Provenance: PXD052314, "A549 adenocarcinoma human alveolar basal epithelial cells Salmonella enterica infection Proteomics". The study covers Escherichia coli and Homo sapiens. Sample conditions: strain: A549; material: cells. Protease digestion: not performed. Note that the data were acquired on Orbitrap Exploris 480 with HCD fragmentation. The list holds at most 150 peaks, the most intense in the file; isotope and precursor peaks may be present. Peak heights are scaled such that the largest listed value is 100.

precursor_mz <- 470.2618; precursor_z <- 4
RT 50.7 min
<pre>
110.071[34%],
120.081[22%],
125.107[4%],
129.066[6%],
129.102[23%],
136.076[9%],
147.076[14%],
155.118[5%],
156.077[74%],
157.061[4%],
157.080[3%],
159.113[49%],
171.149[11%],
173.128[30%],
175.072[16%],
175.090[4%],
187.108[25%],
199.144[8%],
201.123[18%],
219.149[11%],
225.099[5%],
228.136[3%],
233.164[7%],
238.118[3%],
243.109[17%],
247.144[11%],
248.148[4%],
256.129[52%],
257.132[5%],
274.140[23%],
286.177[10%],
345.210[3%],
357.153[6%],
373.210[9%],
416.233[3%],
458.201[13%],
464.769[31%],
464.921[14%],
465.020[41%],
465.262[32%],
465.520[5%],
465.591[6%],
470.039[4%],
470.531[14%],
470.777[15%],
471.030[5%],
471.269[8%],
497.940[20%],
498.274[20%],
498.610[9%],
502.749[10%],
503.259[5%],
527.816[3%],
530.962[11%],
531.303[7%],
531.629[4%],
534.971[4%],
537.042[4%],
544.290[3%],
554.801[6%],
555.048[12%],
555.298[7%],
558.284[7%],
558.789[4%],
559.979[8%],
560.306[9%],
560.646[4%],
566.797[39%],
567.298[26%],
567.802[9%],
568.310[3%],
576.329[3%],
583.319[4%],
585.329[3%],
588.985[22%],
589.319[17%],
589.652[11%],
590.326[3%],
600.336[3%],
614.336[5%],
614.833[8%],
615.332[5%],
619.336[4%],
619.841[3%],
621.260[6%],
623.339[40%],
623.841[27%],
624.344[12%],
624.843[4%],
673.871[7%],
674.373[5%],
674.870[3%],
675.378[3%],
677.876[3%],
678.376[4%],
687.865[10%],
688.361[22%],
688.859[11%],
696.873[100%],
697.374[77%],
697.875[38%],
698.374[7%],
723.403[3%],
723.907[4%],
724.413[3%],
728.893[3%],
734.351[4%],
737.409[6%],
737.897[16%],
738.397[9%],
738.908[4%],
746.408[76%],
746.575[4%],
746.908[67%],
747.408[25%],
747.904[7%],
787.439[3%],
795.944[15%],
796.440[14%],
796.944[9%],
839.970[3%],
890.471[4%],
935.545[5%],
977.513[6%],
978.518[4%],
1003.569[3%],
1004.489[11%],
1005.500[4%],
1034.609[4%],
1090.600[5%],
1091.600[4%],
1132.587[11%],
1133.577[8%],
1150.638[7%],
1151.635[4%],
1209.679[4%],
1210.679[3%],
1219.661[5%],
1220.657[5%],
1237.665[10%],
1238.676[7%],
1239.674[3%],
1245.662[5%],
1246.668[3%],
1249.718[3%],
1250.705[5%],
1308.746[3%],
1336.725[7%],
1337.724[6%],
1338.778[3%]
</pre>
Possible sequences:
* LSSVVFIKNRLYTNSH [99%]
PTMs: none; Monoisotopic mass: 1877.0159 Da; Precursor mass error: +1.1 ppm; Explained intensity: 74%; Organism: Homo sapiens; Precursor neutral mass: 1877.018 Da; Order not fixed by the main ion series: N9-R10
Fragment ions: imm(H) at 110.071, imm(F) at 120.081, imm(Y) at 136.076, internal SS-CO at 147.076, y1+ at 156.077, internal SS-H2O at 157.061, y1+ 13C at 157.080, internal SV-CO at 159.113, internal VV-CO at 171.149, a2+ at 173.128, internal SS at 175.072, internal SV at 187.108, internal VV at 199.144, b2+ at 201.123, internal VF-CO at 219.149, y2-H2O+ at 225.099, y2+ at 243.109, internal VF at 247.144, internal VF 13C at 248.148, internal SSV-H2O at 256.129, internal SSV-H2O 13C at 257.132, internal SSV at 274.140, internal SVV at 286.177, y3+ at 357.153, internal SSVV at 373.210, y4+ at 458.201, y11+++ at 464.921, y12+++ at 497.940, y12+++ 13C at 498.274, y12+++ 13C2 at 498.610, y8++ at 502.749, y13+++ at 530.962, y9-NH3++ at 558.284, y9-NH3++ 13C at 558.789, y14+++ at 559.979, y9++ at 566.797, y9++ 13C at 567.298, y9++ 13C2 at 567.802, y15+++ at 588.985, y15+++ 13C at 589.319, y15+++ 13C2 at 589.652, y10-H2O++ at 614.336, y10-NH3++ at 614.833, y10-NH3++ 13C at 615.332, y5+ at 621.260, y10++ at 623.339, y10++ 13C at 623.841, y10++ 13C2 at 624.344, y10++ 13C3 at 624.843, y11-H2O++ at 687.865, y11-NH3++ at 688.361, y11-NH3++ 13C at 688.859, y11++ at 696.873, y11++ 13C at 697.374, y11++ 13C2 at 697.875, y11++ 13C3 at 698.374, y6+ at 734.351, y12-H2O++ at 737.409, y12-NH3++ at 737.897, y12-NH3++ 13C at 738.397, y12++ at 746.408, y12++ 13C at 746.908, y12++ 13C2 at 747.408, y12++ 13C3 at 747.904, y13-NH3++ at 787.439, y13++ at 795.944, y13++ 13C at 796.440, y13++ 13C2 at 796.944, y8+ at 1004.489, y8+ 13C at 1005.500, y9+ at 1132.587, y10+ at 1245.662, y10+ 13C at 1246.668